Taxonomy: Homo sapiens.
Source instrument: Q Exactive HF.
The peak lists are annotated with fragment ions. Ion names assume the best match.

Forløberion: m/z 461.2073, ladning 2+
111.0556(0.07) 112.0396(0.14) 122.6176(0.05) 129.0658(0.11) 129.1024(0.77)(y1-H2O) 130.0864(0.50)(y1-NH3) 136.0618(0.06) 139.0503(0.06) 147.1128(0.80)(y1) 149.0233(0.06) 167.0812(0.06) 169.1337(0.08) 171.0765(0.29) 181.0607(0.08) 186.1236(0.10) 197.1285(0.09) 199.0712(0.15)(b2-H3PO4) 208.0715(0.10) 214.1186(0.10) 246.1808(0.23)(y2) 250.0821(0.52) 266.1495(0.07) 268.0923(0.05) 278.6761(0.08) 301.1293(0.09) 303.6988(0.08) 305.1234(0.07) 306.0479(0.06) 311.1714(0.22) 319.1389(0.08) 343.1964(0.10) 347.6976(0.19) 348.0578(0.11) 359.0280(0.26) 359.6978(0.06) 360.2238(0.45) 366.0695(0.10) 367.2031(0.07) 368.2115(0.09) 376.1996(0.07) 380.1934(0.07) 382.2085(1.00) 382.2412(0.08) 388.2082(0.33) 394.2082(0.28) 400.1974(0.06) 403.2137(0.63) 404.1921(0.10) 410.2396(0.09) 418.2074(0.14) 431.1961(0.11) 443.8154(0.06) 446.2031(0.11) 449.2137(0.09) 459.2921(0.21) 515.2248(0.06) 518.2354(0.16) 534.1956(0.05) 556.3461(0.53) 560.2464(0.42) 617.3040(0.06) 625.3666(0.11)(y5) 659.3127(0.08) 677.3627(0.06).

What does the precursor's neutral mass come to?
By the relation M = (m/z − 1.00728) × 2, M is 920.400 Da.

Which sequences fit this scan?
1. S[Phospho]ELEHVK | almost certain

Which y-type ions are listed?
y1, y2 and y5.

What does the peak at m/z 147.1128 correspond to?
mz=147.1128; ion=y1; description=the last residue (K), charge 1+

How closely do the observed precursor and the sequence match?
Calculated m/z: 461.2075; error: -0.5 ppm.